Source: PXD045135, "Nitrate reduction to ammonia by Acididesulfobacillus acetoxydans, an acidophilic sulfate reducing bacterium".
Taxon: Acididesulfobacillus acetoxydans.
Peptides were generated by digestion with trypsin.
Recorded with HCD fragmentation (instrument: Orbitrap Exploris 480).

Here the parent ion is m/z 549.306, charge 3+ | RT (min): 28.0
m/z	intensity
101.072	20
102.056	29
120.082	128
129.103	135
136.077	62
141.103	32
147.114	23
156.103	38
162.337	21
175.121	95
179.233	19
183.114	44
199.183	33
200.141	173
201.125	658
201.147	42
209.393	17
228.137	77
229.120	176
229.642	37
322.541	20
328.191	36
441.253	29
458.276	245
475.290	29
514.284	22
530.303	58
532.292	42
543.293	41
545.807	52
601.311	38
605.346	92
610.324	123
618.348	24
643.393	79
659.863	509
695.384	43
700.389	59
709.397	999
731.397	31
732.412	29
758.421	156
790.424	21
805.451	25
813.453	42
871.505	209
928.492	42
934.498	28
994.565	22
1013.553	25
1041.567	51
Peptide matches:
  DIVVERESLFPSVR | confident
Formula: C73H120N20O23 | Bonds covered: 10 of 13 | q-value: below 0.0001 | From protein: CBS domain protein (DEACI_1908, A0A8S0WND8) | Location: 30-43 | Organism: Acididesulfobacillus acetoxydans | Neutral mass: 1644.896 Da
Assignments:
| m/z | ion |
|---|---|
| 102.056 | Imm-E |
| 120.082 | Imm-F |
| 175.121 | y1+ |
| 201.125 | a2+ |
| 229.120 | b2+ |
| 229.642 | y4++ |
| 328.191 | b3+ |
| 441.253 | y4-NH3+ |
| 458.276 | y4+ |
| 543.293 | precursor-H2O+++ |
| 545.807 | y9++ |
| 605.346 | y5+ |
| 610.324 | y10++ |
| 659.863 | y11++ |
| 695.384 | b6-NH3+ |
| 700.389 | y12-H2O++ |
| 709.397 | y12++ |
| 805.451 | y7+ |
| 928.492 | b8+ |
| 934.498 | y8+ |
| 1041.567 | b9+ |